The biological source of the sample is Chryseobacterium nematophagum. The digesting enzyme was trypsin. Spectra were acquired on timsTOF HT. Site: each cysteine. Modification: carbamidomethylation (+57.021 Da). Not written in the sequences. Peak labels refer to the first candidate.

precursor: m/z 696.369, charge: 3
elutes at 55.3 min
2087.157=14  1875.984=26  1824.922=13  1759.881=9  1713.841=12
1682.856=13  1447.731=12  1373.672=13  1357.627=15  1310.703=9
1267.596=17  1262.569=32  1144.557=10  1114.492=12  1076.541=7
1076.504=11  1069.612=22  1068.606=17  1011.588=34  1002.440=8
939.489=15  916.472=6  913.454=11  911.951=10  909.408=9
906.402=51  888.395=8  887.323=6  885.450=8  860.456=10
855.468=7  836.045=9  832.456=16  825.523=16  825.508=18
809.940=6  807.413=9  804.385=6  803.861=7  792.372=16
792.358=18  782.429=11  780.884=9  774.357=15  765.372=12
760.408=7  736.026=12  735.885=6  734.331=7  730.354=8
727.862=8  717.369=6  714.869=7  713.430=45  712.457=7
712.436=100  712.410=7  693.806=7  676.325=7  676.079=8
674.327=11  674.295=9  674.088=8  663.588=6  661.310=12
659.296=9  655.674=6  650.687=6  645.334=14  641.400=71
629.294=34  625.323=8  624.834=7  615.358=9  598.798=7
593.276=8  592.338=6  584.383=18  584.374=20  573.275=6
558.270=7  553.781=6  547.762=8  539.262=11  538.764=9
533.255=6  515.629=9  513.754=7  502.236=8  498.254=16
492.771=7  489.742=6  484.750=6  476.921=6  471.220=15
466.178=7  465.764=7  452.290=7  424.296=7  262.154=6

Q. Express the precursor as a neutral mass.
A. It is 2086.085 Da, since (m/z − 1.00728) × 3 gives that value.

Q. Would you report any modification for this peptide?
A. Negative.

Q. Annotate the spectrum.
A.
  584.374 y5
  641.400 y6
  712.436 y7
  825.523 y8
  1011.588 y10
  1068.606 y11
  629.294 b6
  792.358 b7
  906.402 b8
  1076.504 b10
  1262.569 b12
  1713.841 b17
  774.357 b7-H2O
  888.395 b8-H2O
  1357.627 b13-H2O
  498.254 int PESIA
  1069.612 y11 isotope

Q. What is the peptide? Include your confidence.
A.
1) MPESIAYNLGGELAGPLINK (prob. 0.99)